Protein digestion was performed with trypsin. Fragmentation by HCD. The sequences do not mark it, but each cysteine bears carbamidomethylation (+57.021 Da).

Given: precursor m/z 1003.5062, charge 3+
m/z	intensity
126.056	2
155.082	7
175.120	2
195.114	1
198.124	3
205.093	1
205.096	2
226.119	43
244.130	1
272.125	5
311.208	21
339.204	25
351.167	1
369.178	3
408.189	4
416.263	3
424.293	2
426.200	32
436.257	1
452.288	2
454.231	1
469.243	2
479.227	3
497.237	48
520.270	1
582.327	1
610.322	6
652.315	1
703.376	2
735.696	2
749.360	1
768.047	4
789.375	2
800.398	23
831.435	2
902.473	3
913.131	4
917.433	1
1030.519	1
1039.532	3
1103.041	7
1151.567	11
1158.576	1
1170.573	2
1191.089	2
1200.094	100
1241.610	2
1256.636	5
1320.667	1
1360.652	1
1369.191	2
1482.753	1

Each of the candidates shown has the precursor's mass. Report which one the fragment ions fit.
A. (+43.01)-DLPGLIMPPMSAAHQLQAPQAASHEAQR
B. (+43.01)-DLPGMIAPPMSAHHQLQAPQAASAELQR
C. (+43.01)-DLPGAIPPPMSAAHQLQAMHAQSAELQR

C: (+43.01)-DLPGAIPPPMSAAHQLQAMHAQSAELQR.

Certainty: confident
Fragment annotation: 155.082 (int. PG), 175.120 (y1), 195.114 (int. PP), 226.119 (int. PGA), 244.130 (a2), 272.125 (b2), 339.204 (int. LPGA), 351.167 (b3-H2O), 369.178 (b3), 408.189 (b4-H2O), 416.263 (y3), 426.200 (b4), 436.257 (int. PGAIP), 469.243 (a5), 479.227 (b5-H2O), 497.237 (b5), 520.270 (y9++), 582.327 (a6), 610.322 (b6), 703.376 (y6), 831.435 (y7), 902.473 (y8), 913.131 (y26+++), 1039.532 (y9), 1103.041 (y20++), 1151.567 (y21++), 1170.573 (y10), 1191.089 (y22-H2O++), 1200.094 (y22++), 1241.610 (y11), 1256.636 (y23++), 1320.667 (y25++), 1369.191 (y26++), 1482.753 (y13)